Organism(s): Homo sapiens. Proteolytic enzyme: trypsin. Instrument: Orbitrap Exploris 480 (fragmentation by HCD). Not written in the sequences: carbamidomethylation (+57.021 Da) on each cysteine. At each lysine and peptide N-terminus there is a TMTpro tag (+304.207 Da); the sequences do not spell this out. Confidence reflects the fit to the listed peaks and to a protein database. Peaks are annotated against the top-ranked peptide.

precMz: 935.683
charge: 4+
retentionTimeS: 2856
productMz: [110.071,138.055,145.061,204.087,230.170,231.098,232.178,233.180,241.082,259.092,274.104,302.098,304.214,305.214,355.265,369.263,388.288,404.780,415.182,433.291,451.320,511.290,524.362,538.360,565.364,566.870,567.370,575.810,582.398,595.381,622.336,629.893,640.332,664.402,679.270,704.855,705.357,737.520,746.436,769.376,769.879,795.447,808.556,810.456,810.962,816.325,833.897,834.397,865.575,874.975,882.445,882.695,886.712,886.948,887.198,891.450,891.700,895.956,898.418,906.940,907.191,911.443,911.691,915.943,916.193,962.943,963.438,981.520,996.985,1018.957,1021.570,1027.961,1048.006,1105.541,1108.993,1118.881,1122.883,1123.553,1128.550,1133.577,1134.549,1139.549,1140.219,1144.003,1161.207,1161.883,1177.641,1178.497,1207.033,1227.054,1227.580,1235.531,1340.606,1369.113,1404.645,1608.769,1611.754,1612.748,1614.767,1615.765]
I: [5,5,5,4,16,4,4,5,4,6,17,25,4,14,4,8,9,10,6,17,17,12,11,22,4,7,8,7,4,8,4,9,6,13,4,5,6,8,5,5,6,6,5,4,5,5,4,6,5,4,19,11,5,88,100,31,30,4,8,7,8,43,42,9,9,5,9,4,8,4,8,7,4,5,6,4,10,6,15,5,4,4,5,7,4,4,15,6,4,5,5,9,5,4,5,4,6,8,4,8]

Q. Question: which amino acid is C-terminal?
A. The residue is lysine (K).

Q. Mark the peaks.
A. y1+ (451.320), y2++ (304.214), y8+ (1021.570), y8++ (511.290), y9++ (575.810), y10++ (640.332), y11++ (704.855), y12++ (769.376), y13++ (833.897), y14++ (898.418), y15++ (962.943), y17++ (1108.993), b1+ (737.520), b1++ (369.263), b2+ (808.556), b2++ (404.780), b3+ (865.575), b3++ (433.291), b5++ (538.360), b6++ (566.870), b7++ (595.381), b8-H3PO4++ (629.893), intact tag (305.214), b6++ 13C (567.370), y11++ 13C (705.357), y12++ 13C (769.879), y13++ 13C (834.397), y15++ 13C (963.438)

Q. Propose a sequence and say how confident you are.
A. KAGPLGGS[Phospho]S[Phospho]YEEEEEEEEGGGGGERK, 0.95

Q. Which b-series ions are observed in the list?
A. b1, b2, b3, b5, b6 and b7.

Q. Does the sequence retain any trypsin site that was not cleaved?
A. Yes: after K1 and R25 (2 in all).